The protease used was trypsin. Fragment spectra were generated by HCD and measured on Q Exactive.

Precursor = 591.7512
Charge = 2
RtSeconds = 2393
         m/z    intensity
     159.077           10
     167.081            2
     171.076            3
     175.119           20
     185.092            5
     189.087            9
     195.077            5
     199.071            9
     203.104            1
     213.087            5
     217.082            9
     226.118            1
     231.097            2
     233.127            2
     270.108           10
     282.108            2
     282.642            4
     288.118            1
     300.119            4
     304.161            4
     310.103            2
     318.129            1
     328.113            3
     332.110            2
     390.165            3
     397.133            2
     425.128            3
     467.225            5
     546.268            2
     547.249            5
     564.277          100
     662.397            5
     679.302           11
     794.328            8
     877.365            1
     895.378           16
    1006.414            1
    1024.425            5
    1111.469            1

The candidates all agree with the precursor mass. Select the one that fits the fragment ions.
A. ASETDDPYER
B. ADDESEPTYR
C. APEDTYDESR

The answer is A, ASETDDPYER. Tally of matched b and y ions: 11 for A, 2 for B and 2 for C.

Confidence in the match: 99%
Labelled peaks:
159.077  b2+
175.119  y1+
185.092  internal DP-CO
189.087  internal SE-CO
199.071  internal SE-H2O
203.104  internal ET-CO
213.087  internal DP
217.082  internal SE
231.097  internal ET
270.108  b3-H2O+
288.118  b3+
300.119  internal SET-H2O
304.161  y2+
318.129  internal SET
328.113  internal DDP
332.110  internal TDD
390.165  internal PYE
467.225  y3+
546.268  y4-H2O+
547.249  y4-NH3+
564.277  y4+
679.302  y5+
794.328  y6+
877.365  y7-H2O+
895.378  y7+
1006.414  y8-H2O+
1024.425  y8+
1111.469  y9+